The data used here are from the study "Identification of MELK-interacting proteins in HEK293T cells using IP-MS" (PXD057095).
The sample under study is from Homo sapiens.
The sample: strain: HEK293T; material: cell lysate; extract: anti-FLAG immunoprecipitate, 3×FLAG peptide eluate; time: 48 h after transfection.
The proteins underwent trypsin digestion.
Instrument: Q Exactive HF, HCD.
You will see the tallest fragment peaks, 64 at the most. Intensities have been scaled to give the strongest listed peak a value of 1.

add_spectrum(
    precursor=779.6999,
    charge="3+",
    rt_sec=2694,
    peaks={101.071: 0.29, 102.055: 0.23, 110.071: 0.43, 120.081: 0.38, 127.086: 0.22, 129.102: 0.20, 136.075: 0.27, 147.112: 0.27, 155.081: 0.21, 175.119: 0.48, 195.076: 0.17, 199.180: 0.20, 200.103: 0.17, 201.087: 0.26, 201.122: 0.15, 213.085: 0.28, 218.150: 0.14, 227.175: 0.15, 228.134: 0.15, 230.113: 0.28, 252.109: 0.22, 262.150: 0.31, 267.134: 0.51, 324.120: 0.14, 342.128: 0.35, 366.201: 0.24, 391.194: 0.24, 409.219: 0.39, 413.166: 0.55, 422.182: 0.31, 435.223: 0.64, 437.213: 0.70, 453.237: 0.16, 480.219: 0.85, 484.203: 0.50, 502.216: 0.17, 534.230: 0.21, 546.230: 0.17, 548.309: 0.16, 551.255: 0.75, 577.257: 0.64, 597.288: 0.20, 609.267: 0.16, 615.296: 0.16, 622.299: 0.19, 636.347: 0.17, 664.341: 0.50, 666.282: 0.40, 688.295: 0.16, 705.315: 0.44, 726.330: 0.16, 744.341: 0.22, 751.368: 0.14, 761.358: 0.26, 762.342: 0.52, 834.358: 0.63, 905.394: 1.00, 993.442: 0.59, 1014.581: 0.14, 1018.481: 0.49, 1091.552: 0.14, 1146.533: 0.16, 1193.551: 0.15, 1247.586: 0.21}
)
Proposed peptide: ETEAALEFAQTQLAEQGEESR (0.99)
Mass error: +0.5 ppm; Bonds covered: 13 of 20; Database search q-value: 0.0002
Peak annotations: y1 = 175.119, y2 = 262.150, y3 = 391.194, y5 = 577.257, y6 = 705.315, y7 = 834.358, y8 = 905.394, y9 = 1018.481, y10 = 1146.533, y11 = 1247.586, b5 = 502.216, b6 = 615.296, b7 = 744.341, y4-NH3^2 = 252.109, y6-NH3 = 688.295, b2-H2O = 213.085, b3-H2O = 342.128, b4-H2O = 413.166, b5-H2O = 484.203, b6-H2O = 597.288, b7-H2O = 726.330, a1 = 102.055, int(AQ) = 200.103, int(EA) = 201.087, int(QT) = 230.113, Q immonium = 101.071, F immonium = 120.081